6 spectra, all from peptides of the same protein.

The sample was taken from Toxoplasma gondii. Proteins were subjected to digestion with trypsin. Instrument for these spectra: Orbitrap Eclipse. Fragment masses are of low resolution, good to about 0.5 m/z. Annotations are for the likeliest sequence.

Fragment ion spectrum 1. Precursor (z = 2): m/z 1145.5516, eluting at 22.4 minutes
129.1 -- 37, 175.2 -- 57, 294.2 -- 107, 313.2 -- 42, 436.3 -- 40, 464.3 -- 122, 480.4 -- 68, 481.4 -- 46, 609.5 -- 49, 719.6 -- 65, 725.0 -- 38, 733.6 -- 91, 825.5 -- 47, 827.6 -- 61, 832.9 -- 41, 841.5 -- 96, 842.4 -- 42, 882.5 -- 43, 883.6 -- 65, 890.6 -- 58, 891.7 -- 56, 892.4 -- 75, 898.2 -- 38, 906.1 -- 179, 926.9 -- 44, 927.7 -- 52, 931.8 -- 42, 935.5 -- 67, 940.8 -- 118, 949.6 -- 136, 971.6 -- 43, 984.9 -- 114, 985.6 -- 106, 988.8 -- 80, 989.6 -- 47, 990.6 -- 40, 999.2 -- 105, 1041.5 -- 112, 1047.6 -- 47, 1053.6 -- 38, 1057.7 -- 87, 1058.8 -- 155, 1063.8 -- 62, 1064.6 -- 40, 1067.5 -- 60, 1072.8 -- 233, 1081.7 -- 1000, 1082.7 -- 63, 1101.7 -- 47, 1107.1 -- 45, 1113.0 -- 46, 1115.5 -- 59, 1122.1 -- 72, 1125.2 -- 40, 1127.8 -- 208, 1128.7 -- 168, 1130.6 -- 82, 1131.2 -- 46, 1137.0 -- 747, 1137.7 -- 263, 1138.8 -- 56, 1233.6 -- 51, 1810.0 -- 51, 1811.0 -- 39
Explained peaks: y2 = 294.2, y4 = 480.4, y5 = 609.5, y7 = 825.5, y9 = 1041.5, y17 = 1810.0, b2 = 313.2, b9 = 988.8, b14++ = 733.6, b18++ = 949.6, b19++ = 999.2, b20++ = 1072.8, b4-NH3 = 464.3, b8-H2O = 841.5, b9-NH3 = 971.6, b10-H2O = 1057.7, a10 = 1047.6, b18-H2O++ or y18++ = 940.8, y20-H2O++ or b10-NH3 = 1058.8, prec-H2O++ = 1137.0, b8-H2O M+1 = 842.4
Assignment: RRPAPPPSESSSSESEESVFK (prob. 99%)

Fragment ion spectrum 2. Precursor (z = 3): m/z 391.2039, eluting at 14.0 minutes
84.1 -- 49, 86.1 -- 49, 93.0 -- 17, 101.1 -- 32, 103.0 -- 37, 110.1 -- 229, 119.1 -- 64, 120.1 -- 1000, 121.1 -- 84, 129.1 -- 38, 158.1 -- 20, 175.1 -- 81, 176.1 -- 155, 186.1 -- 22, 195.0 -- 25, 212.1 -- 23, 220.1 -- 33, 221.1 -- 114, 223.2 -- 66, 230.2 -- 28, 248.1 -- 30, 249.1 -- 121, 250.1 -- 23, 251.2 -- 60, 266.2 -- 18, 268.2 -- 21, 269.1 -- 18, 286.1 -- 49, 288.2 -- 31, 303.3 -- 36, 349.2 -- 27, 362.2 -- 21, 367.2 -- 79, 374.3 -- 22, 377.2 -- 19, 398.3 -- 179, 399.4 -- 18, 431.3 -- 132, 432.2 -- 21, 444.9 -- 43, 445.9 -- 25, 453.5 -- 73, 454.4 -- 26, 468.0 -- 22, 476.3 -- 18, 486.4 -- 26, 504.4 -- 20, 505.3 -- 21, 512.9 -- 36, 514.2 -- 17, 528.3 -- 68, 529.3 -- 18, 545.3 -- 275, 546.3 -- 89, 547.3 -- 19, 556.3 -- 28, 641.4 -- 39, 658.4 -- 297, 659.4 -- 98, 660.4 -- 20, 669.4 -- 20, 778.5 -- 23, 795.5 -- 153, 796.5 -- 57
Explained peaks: y1 = 175.1, y2 = 303.3, y3 = 374.3, y4 = 431.3, y5 = 545.3, y6 = 658.4, y7 = 795.5, y7++ = 398.3, y9++ = 512.9, b2 = 249.1, b4 = 514.2, y1-NH3 = 158.1, y7-NH3 = 778.5, a2 = 221.1, a3 = 349.2, Imm-L/I = 86.1, Imm-H = 110.1, Imm-F = 120.1, y4 M+1 = 432.2, y5 M+1 = 546.3, y6 M+1 = 659.4, y7 M+1 = 796.5
Assignment: FTQHLNGAQR (prob. 99%)

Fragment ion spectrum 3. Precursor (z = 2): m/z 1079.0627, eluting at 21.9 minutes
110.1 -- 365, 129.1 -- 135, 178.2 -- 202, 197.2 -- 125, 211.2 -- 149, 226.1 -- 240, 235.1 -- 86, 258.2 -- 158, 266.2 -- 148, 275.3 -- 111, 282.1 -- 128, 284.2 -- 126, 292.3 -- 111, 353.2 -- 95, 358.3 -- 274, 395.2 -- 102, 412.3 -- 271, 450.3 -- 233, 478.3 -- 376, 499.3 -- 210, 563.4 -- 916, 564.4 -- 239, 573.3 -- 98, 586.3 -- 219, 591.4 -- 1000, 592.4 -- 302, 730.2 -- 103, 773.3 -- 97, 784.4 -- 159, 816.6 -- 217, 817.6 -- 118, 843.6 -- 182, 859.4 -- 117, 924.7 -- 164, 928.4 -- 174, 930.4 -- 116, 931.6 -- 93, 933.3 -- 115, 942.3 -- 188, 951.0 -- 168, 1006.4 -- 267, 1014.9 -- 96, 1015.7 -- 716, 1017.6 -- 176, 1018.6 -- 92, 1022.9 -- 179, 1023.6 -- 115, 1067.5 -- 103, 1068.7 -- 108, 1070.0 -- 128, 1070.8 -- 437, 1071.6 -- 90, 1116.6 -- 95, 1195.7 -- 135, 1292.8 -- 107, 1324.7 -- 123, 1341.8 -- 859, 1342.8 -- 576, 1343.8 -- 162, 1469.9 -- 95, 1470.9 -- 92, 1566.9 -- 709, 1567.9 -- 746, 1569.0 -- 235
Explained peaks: y2 = 275.3, y3 = 412.3, y4 = 499.3, y5 = 586.3, y7 = 859.4, y8 = 930.4, y9 = 1017.6, y10 = 1116.6, y13 = 1341.8, y14 = 1469.9, y15 = 1566.9, y18++ = 924.7, y20++ = 1022.9, b2 = 211.2, b6 = 591.4, b8 = 816.6, b15++ = 730.2, y2-NH3 = 258.2, y3-NH3 = 395.2, y13-NH3 = 1324.7, y16-H2O++ = 843.6, b3-H2O = 292.3, b6-H2O = 573.3, a6 = 563.4, prec-H2O++ = 1070.0, Imm-H = 110.1, b6 M+1 = 592.4, b8 M+1 = 817.6, y9 M+1 = 1018.6, y13 M+1 = 1342.8, y14 M+1 = 1470.9, y15 M+1 = 1567.9
Assignment: LPVSGHPKPGAVSAC[+57.0215]LSSHQK (prob. 99%)

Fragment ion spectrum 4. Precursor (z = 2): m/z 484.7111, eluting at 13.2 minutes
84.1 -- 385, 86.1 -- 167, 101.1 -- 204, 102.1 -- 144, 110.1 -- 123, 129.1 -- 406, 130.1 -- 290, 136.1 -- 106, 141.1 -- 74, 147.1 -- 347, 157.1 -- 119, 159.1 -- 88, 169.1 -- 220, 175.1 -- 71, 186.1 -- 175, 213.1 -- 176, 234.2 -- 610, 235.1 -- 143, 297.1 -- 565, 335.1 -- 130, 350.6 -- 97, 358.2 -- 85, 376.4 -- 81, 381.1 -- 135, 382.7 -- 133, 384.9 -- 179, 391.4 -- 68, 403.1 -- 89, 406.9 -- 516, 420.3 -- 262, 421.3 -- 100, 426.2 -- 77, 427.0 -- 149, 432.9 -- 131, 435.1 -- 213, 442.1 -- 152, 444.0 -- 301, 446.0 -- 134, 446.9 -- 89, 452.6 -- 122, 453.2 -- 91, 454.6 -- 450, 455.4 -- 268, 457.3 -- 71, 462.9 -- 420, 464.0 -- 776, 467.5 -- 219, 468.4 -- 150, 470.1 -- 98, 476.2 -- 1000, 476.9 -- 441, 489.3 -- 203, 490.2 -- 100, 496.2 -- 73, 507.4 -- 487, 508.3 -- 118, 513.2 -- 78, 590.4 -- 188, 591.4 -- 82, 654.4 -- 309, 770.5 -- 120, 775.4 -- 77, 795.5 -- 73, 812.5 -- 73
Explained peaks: y1 = 147.1, y2 = 234.2, y3 = 420.3, y4 = 507.4, y5 = 654.4, y1-H2O = 129.1, y4-H2O = 489.3, b2-H2O = 169.1, b3-H2O = 297.1, prec-H2O++ = 476.2, y3 M+1 = 421.3, y4 M+1 = 508.3
Assignment: EGQM[+15.9949]SWSK (prob. 99%)

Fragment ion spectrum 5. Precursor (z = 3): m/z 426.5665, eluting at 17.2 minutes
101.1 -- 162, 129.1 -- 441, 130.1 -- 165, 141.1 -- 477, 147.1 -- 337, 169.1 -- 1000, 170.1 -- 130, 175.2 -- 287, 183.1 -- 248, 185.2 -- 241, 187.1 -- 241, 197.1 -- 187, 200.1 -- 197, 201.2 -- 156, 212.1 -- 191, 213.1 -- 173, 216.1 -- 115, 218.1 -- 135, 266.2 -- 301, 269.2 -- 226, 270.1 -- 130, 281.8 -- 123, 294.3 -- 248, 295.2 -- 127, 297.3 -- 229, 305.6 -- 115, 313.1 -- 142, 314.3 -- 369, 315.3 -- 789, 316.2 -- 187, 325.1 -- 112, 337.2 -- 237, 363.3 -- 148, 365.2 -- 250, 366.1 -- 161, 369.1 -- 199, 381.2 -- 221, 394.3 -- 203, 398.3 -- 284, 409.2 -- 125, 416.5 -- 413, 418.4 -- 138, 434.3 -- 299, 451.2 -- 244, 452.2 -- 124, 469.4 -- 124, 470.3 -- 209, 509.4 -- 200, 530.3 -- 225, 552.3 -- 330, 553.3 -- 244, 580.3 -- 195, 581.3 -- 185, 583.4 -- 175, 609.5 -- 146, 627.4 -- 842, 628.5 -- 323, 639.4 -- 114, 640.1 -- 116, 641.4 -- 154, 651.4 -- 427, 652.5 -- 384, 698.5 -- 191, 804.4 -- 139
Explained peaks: y1 = 147.1, y2 = 218.1, y3 = 315.3, y5 = 530.3, y6 = 627.4, y6++ = 314.3, y7 = 698.5, b2 = 169.1, b3 = 266.2, b4 = 365.2, b6 = 580.3, b7 = 651.4, y1-H2O = 129.1, y4-H2O = 398.3, b6-H2O++ = 281.8, a2 = 141.1, a4 = 337.2, y6 M+1 = 628.5
Assignment: APPVSQAPNTPAK (prob. 98%)

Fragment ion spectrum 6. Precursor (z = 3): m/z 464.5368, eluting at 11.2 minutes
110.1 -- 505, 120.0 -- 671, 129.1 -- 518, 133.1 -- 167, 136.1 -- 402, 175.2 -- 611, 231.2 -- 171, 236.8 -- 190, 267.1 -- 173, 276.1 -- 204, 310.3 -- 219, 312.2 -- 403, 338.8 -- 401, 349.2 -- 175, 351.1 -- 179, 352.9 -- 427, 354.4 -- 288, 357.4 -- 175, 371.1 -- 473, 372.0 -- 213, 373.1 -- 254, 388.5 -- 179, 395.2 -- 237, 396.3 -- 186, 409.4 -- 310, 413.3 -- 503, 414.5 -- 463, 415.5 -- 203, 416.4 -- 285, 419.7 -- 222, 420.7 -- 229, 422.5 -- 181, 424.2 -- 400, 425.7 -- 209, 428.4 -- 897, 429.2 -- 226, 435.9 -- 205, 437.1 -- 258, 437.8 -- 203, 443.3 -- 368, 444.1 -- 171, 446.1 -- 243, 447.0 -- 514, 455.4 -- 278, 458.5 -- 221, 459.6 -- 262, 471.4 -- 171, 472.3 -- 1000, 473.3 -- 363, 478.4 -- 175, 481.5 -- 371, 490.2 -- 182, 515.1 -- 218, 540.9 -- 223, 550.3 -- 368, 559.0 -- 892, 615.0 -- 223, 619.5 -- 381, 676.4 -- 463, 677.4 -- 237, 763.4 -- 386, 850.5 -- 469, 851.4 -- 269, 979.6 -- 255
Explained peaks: y1 = 175.2, y2 = 312.2, y3 = 472.3, y3++ = 236.8, y4 = 619.5, y4++ = 310.3, y5 = 676.4, y5++ = 338.8, y6 = 763.4, y7 = 850.5, y7++ = 425.7, y8 = 979.6, y8++ = 490.2, y9++ = 559.0, b2 = 276.1, b3 = 413.3, b9++ = 540.9, b3-H2O = 395.2, Imm-H = 110.1, Imm-F = 120.0, y3 M+1 = 473.3, y5 M+1 = 677.4, y7 M+1 = 851.4
Assignment: M[+15.9949]KHESSGFC[+57.0215]HR (prob. 99%)

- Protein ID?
  Uncharacterized protein (TGME49_320030, A0A125YRH1).

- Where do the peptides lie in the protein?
  MKHESSGFCHR (1-11), EGQMSWSK (154-161), RRPAPPPSESSSSESEESVFK (258-278), APPVSQAPNTPAK (288-300), FTQHLNGAQR (412-421), LPVSGHPKPGAVSACLSSHQK (570-590).

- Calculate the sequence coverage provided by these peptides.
  11% of the protein: 84 of 752 residues.